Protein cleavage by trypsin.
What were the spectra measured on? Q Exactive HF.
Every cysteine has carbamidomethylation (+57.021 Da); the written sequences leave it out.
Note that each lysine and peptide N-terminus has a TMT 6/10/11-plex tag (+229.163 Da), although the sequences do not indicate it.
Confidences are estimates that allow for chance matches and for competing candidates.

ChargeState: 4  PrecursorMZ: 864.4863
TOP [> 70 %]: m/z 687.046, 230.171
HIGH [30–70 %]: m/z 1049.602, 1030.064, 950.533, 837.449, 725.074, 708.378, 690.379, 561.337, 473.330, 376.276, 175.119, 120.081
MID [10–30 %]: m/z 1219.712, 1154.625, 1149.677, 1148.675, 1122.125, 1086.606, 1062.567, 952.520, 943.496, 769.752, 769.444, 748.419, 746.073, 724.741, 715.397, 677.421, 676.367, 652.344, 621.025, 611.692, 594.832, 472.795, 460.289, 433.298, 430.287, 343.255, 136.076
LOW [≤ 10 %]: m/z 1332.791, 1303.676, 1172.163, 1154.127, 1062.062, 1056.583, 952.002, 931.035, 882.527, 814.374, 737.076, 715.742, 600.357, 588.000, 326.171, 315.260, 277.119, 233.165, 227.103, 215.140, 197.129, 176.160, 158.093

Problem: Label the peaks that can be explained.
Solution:
120.081 imm(F)
158.093 y(1)-NH3
175.119 y(1)
197.129 int(TL-H2O)
215.140 int(TL)
230.171 whole tag
277.119 int(FE)
315.260 a(1)
343.255 b(1)
460.289 y(4)
472.795 b(4)++
561.337 y(5)
588.000 b(9)+++
594.832 b(6)++
621.025 b(10)+++
652.344 b(7)++
690.379 y(6)
708.378 b(12)+++
746.073 b(13)+++
769.752 b(14)+++
837.449 y(7)
931.035 b(10)++
950.533 y(8)
1049.602 y(9)
1056.583 b(22)+++
1062.062 b(12)++
1062.567 b(12)++ isotope
1148.675 y(10)
1149.677 y(10) isotope
1154.127 b(14)++
1154.625 b(14)++ isotope
1219.712 y(11)
1303.676 b(7)
1332.791 y(12)

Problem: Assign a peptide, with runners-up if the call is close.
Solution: IKEDEDDKTVM(ox)DLAVVLFETATLR [secure, 99%]

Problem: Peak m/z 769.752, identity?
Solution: The signal at m/z 769.752 corresponds to b(14)+++, namely the first 14 residues (IKEDEDDKTVMDLA), charge 3+.

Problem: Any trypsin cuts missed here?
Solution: Cleavage did not occur after K2 and K8; the total is 2.

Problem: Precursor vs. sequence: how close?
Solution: Theoretical m/z = 864.4794, thus error = +8.0 ppm.